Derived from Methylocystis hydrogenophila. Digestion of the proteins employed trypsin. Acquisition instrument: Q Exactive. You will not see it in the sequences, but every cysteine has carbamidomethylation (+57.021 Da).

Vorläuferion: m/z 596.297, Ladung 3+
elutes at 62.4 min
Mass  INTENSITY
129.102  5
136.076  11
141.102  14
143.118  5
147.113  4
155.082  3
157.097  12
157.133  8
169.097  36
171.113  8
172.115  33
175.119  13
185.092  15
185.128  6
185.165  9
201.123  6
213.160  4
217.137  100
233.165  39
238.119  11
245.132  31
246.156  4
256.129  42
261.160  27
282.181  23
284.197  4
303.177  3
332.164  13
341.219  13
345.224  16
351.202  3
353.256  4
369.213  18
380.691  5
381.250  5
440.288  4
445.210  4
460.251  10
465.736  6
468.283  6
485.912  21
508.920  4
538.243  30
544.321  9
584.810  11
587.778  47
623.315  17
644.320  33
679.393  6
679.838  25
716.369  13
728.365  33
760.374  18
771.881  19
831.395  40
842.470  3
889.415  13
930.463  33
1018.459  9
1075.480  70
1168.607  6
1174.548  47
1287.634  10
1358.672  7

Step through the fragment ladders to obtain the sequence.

The neutral mass is 1785.869 Da for the 3+ precursor at m/z 596.297.

Stepping through the y ions from the C-terminus, beginning from water plus a proton (19.018):
y1 175.119: +156.101 = R
y2 246.156: +71.037 = A
y3 345.224: +99.068 = V
y4 460.251: +115.027 = D
y5 623.315: +163.064 = Y
y6 760.374: +137.059 = H
y7 889.415: +129.041 = E
y8 1018.459: +129.044 = E
y9 1075.480: +57.021 = G
y10 1174.548: +99.068 = V
y11 1287.634: +113.086 = L/I
y12 1358.672: +71.038 = A
Last y -> MH+ (whole peptide): 428.20 = a gap (residues unknown)

b series, read from the N-terminus, starting from a proton (1.007):
b2 245.132: +244.125 = a gap (could be F + P, or L/I + M, in either order)
b3 332.164: +87.032 = S

Across the two ladders, b 332.164 to the complement of y 1358.672: 97.05 = P

Together the steps give <244.125>SPALVGEEHYDVAR, with each open stretch written as its mass. Any L could be I.

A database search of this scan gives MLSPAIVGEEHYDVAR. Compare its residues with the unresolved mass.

- ML: calculated 244.125, observed 244.125
Peptide mass: 1785.872 Da (calculated).

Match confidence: very high
Labelled peaks:
129.102,internal-VG-CO
136.076,imm Y
141.102,internal-PA-CO
143.118,internal-VA-CO
157.097,internal-VG
157.133,internal-AI-CO
169.097,internal-PA
171.113,internal-VA
175.119,y(1)
185.092,internal-SP
185.128,internal-AI
185.165,internal-IV-CO
201.123,internal-LS
213.160,internal-IV
217.137,a(2)
238.119,internal-SPA-H2O
245.132,b(2)
246.156,y(2)
256.129,internal-SPA
282.181,internal-PAI
284.197,internal-AIV
332.164,b(3)
341.219,internal-AIVG
345.224,y(3)
369.213,internal-LSPA
380.691,y(6)(2+)
381.250,internal-PAIV
445.210,y(7)(2+)
460.251,y(4)
485.912,y(13)(3+)
538.243,y(9)(2+)
587.778,y(10)(2+)
623.315,y(5)
644.320,y(11)(2+)
679.838,y(12)(2+)
728.365,y(13)(2+)
760.374,y(6)
771.881,y(14)(2+)
889.415,y(7)
1018.459,y(8)
1075.480,y(9)
1174.548,y(10)
1287.634,y(11)
1358.672,y(12)
Looks chimeric with: FLVDGDGALGAR (2+, m/z 595.81): b(2) 261.160, y(3) 303.177, y(6) 544.321, y(8) 716.369, y(9) 831.395, y(10) 930.463